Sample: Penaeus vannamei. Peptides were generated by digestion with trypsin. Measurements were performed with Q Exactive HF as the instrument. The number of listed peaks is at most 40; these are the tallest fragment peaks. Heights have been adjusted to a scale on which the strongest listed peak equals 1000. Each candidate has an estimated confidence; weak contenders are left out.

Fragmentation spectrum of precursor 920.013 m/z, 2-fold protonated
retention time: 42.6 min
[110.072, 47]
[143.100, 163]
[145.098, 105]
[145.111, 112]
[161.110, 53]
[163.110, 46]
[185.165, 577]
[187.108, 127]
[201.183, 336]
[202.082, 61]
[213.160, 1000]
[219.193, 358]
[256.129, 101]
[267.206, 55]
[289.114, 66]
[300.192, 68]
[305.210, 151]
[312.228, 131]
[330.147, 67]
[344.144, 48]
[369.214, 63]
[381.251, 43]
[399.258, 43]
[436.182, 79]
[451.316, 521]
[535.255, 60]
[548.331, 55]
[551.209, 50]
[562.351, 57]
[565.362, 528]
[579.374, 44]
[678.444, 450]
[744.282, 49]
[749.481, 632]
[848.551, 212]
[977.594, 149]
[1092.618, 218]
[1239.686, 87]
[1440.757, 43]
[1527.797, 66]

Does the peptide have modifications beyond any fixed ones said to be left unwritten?
Yes: an iTRAQ 8-plex tag on K14.

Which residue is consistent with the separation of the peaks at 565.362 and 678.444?
For a gap of 113.082, the match is leucine or isoleucine (L/I), with residue mass 113.084.

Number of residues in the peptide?
14 residues in total.

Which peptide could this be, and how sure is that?
- VLVSSNFDEVALNK(+304.21)	confident

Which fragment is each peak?
b2 (213.16), y4 (749.48), a2 (185.17), y2 (565.36), y1 (451.32), y3 (678.44), y7 (1092.62), y5 (848.55), tag ion (305.21), y6 (977.59), b3 (312.23), int VS (187.11), y8 (1239.69), int SSNF (436.18), int LVS (300.19), y11 (1527.80), int SSN (289.11), int SN (202.08), y2-NH3 (548.33), int DEV (344.14), b4-H2O (381.25), b4 (399.26), y10 (1440.76)